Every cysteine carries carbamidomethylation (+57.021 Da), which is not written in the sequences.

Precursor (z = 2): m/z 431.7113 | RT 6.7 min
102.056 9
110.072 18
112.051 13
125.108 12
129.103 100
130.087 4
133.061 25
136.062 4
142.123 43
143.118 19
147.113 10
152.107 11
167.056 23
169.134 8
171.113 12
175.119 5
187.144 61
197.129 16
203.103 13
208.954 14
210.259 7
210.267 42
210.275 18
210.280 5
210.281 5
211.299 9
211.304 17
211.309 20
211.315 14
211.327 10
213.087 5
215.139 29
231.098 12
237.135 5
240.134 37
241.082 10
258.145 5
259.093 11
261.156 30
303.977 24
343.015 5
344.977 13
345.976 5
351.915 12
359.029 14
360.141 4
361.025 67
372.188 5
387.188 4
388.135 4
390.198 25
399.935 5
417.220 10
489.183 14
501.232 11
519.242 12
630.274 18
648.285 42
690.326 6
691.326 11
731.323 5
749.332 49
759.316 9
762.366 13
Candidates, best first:
1) TIEEENK	95%
2) ITEEENK	5%
Modified residues: none
Calculated mass: 861.4080 Da
Explained intensity: 34%
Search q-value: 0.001
Precursor neutral mass: 861.408 Da
Annotation for the leading candidate: {"129.103": "y1-H2O", "187.144": "a2", "648.285": "y5", "261.156": "y2", "215.139": "b2", "390.198": "y3", "630.274": "y5-H2O", "197.129": "b2-H2O", "519.242": "y4", "501.232": "y4-H2O", "147.113": "y1", "102.056": "Imm-E", "372.188": "y3-H2O", "130.087": "y1-NH3", "388.135": "internal EEE"}

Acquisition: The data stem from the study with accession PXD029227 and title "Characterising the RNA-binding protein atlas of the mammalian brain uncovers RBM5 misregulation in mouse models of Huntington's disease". Source organism: Mus musculus. Conditions of this sample: material: brain hemisphere dissociated cells; genotype: wild type (R6/2 littermate); treatment: UV cross-linked (254 nm); extract: oligo(dT) pull-down of RNA-bound peptides; method: Q Exactive HF, C18 nanoLC, DDA. For digestion, trypsin was used. Tandem mass spectra were obtained by HCD.